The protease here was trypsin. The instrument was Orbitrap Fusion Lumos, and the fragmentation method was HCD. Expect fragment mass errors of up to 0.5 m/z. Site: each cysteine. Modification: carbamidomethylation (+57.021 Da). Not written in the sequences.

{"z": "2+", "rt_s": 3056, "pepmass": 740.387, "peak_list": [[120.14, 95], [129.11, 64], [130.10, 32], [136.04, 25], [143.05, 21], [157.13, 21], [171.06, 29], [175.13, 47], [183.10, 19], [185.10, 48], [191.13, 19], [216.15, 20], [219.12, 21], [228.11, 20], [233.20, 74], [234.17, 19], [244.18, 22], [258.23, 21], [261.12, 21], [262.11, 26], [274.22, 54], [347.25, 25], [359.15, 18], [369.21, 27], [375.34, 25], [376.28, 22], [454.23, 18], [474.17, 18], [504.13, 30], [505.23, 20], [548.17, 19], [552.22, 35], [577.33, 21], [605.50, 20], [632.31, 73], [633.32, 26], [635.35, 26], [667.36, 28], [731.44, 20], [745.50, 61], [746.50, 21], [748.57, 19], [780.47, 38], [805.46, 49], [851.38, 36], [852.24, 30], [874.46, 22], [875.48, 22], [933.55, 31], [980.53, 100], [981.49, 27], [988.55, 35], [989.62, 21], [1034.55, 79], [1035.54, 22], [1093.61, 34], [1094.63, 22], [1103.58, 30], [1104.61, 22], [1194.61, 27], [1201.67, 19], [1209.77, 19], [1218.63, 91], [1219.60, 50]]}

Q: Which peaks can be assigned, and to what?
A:
175.13	y1
274.22	y2
552.22	y4
667.36	y5
780.47	y6
851.38	y7
980.53	y8
1093.61	y9
1194.61	y10
185.10	b2
369.21	b4-H2O
258.23	a3
157.13	a2 or y1-H2O
731.44	prec-H2O++
136.04	imm(Y)
981.49	y8 iso1
1094.63	y9 iso1

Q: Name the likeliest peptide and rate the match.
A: LATTIEAIDYDVR, secure, 99%